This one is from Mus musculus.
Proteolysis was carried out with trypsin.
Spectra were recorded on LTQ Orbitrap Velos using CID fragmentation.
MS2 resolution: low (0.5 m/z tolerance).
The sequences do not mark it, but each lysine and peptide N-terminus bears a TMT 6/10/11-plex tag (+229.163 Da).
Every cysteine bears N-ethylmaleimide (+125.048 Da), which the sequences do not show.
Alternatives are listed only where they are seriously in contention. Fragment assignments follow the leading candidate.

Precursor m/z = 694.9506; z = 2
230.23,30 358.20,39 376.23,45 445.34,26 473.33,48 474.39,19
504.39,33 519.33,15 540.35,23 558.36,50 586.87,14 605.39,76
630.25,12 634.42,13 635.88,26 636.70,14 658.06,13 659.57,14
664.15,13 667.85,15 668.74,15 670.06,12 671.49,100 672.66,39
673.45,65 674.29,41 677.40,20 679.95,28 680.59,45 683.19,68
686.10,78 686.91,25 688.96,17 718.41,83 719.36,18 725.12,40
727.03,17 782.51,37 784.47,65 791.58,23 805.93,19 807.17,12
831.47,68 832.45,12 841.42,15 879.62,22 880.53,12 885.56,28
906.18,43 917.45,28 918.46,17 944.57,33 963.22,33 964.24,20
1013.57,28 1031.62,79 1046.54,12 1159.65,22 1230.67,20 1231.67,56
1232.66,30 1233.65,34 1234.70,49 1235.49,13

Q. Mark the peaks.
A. y1 (376.23); y2 (504.39); y3 (605.39); y4 (718.41); y5 (831.47); y6 (944.57); y7 (1031.62); b1 (358.20); b2 (445.34); b3 (558.36); b4 (671.49); b5 (784.47); b6 (885.56); b7 (1013.57); b3-H2O (540.35); precursor-H2O^2+ (686.10); b4 isotope (672.66); y4 isotope (719.36); y5 isotope (832.45)

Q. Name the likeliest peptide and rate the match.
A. QSLLLTQK, high, 99%